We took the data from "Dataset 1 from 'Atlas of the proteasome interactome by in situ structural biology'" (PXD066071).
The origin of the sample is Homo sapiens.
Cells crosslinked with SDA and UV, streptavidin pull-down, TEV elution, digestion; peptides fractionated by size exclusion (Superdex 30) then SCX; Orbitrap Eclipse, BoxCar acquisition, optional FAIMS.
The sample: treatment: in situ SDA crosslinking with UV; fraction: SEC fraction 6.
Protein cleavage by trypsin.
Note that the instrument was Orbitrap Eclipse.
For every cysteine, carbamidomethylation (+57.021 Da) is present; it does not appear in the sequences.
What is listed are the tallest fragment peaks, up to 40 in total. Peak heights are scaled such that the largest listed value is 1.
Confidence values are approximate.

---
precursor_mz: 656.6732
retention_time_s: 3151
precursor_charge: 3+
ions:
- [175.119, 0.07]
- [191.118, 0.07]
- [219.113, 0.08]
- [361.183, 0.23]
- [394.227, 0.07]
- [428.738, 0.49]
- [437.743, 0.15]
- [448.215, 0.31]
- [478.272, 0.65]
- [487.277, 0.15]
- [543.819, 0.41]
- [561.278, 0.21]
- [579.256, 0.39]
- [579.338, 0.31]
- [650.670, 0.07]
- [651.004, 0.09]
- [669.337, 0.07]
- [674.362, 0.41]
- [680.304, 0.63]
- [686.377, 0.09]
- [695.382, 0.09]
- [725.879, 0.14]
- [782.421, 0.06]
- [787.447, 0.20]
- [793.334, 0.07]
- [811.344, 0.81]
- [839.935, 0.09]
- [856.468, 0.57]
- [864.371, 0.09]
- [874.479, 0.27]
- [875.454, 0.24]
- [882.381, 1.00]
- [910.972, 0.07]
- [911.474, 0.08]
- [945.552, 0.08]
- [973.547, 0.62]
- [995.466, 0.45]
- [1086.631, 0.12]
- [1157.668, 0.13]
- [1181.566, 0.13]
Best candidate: RFAADIISVLAMTMSGER
Match probability: 99%
Calculated monoisotopic mass: 1966.9969 Da
Cleavages seen: 12 of 17
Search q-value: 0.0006
Fragment matches: y8 882.381 | y7 811.344 | b9-H2O^2+ 478.272 | y6 680.304 | b9 973.547 | b8-H2O 856.468 | b8-H2O^2+ 428.738 | y9 995.466 | b6 674.362 | b10^2+ 543.819 | y5 579.256 | b11^2+ 579.338 | y4 448.215 | b8 874.479 | y3 361.183 | b5 561.278 | b7 787.447 | b9^2+ 487.277 | b8^2+ 437.743 | b11 1157.668 | y11 1181.566 | b10 1086.631 | y8-H2O 864.371 | b13^2+ 695.382 | precursor-NH3^3+ 651.004 | b13-H2O^2+ 686.377 | internal FA 219.113 | a9 945.552 | b7^2+ 394.227 | internal FA-CO 191.118 | y1 175.119 | precursor-H2O^3+ 650.670 | y7-H2O 793.334